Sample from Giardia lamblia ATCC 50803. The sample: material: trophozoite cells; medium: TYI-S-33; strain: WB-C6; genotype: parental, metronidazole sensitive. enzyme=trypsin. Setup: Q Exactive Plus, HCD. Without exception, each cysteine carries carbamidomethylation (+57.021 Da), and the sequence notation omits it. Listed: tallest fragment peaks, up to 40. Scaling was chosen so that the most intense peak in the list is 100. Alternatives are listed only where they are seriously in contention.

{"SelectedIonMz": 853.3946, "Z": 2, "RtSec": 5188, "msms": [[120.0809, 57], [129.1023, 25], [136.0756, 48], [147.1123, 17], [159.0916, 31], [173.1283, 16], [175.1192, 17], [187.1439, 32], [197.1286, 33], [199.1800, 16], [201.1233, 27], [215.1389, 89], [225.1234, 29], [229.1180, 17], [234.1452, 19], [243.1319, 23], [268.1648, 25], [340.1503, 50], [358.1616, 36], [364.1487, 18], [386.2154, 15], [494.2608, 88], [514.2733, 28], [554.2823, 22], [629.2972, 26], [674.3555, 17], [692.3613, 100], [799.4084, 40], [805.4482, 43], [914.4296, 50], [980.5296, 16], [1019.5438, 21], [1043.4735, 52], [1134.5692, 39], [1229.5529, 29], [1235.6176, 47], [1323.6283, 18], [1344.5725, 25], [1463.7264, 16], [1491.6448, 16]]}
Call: ITFDWEDGIDQGGPR
Estimated probability: 0.99
Modifications: none | Molecular formula: C75H108N20O26 | Error: +0.2 ppm | Explained intensity: 45% | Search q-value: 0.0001 | Measured neutral mass: 1704.775 Da | Stretches of unproven order: I1-T2, G8-I9, G12-P14
Labelled peaks: 120.08 [imm(F)]; 159.09 [imm(W)]; 175.12 [y1]; 187.14 [a2]; 197.13 [b2-H2O]; 201.12 [internal ID-CO]; 215.14 [b2]; 229.12 [internal ID]; 364.15 [internal TFD]; 386.22 [y4]; 514.27 [y5]; 629.30 [y6]; 799.41 [y8]; 914.43 [y9]; 1043.47 [y10]; 1229.55 [y11]; 1344.57 [y12]; 1491.64 [y13]